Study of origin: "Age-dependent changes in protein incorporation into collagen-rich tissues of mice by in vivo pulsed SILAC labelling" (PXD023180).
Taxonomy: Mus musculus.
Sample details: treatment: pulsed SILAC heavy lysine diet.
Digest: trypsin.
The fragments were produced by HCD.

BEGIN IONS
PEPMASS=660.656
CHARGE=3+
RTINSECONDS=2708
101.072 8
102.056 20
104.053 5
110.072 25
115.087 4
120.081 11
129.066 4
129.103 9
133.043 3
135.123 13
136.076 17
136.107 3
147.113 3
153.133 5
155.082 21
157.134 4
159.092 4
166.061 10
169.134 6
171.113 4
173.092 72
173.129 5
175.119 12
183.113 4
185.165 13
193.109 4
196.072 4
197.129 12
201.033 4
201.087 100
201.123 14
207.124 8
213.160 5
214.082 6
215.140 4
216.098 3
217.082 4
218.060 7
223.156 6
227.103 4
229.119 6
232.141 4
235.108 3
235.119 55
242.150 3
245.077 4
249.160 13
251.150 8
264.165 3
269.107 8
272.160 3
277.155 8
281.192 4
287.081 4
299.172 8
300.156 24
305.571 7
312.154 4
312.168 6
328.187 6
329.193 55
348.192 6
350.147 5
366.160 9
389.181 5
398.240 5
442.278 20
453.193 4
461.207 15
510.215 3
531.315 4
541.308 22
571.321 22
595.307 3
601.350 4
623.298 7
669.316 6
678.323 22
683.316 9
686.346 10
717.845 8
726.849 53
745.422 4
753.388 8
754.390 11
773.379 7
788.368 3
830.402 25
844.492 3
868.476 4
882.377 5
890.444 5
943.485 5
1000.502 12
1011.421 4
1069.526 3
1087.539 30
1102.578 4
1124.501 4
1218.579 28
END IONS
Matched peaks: 102.056 E immonium | 104.053 M immonium | 110.072 H immonium | 155.082 int(PG) | 171.113 int(GL) | 173.092 a2 | 175.119 y1 | 185.165 int(VI-CO) | 201.087 b2 | 201.123 int(EV-CO) | 207.124 int(PH-CO) | 213.160 int(VI) | 217.082 int(N[Deamidated]E-CO) | 229.119 int(EV) | 232.141 y2 | 235.119 int(PH) | 245.077 int(N[Deamidated]E) | 269.107 int(HM) | 272.160 a3 | 277.155 y5-H2O²⁺ | 300.156 b3 | 312.168 y3-NH3 | 328.187 int(VID) | 329.193 y3 | 350.147 int(DPH) | 366.160 int(PHM) | 442.278 y4 | 453.193 int(PHMS) | 510.215 int(PHMSG) | 571.321 y5 | 623.298 int(PHMSGL) | 669.316 y6-NH3 | 678.323 y13²⁺ | 686.346 y6 | 717.845 y14-H2O²⁺ | 726.849 y14²⁺ | 773.379 y7 | 830.402 y8 | 890.444 y17²⁺ | 943.485 y9 | 1000.502 y10 | 1069.526 y11-H2O | 1087.539 y11 | 1218.579 y12
Top hit: AEVIDPHMSGLGSN[Deamidated]EIPGR [99%]
PTMs: deamidation on N14 | Theoretical neutral mass: 1978.9418 Da | Intensity explained: 69% | Cleavages seen: 16 of 18 | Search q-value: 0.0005 | Species: Mus musculus | Neutral mass: 1978.946 Da | Stretches of unproven order: A1-E2, I4-D5